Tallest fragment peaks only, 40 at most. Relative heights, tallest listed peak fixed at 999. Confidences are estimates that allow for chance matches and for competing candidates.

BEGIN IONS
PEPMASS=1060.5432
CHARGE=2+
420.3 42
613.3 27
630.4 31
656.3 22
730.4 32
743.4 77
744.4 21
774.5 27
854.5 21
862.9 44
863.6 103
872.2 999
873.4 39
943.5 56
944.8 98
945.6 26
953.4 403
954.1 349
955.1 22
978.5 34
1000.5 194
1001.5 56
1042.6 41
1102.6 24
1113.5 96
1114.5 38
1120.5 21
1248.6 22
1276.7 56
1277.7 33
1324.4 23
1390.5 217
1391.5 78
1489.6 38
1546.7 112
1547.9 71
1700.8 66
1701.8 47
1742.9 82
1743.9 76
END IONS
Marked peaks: y3 (420.3) | y5 (656.3) | y6 (743.4) | y8 (943.5) | y9 (1000.5) | y10 (1113.5) | y11 (1276.7) | y12 (1390.5) | y13 (1489.6) | y14 (1546.7) | y16 (1742.9) | y17(2+) (953.4) | b7 (730.4) | b10 (1120.5) | b12 (1248.6) | b16 (1700.8) | y7-18 (854.5) | y16-18(2+) (862.9) | b6-18 (613.3) | b10-18 (1102.6) | y7 or y16(2+) (872.2) | y17-18(2+) or y17-17(2+) (944.8) | y6 M+1 (744.4) | y9 M+1 (1001.5) | y10 M+1 (1114.5) | y11 M+1 (1277.7) | y12 M+1 (1391.5) | y14 M+1 (1547.9) | b16 M+1 (1701.8) | y16 M+1 (1743.9)
Assignment: TIYPVGVNYLGAESHVSWK (confident, 99%)
Mods: none; Molecular formula: C99H146N24O28; Calculated monoisotopic mass: 2119.0738 Da; Precursor mass error: -0.9 ppm; Intensity explained: 82%; Protein match: Chitinase III-like protein (Os07g0500300, Q0D691); Location: 121-139; Precursor neutral mass: 2119.072 Da

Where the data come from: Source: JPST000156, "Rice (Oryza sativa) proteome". The sample was sourced from Oryza sativa. The sample: material: undifferentiated cultured cells; extract: tryptic digest. Protease: trypsin. Note that the instrument was LTQ Orbitrap. MS2 resolution: low (0.5 m/z tolerance).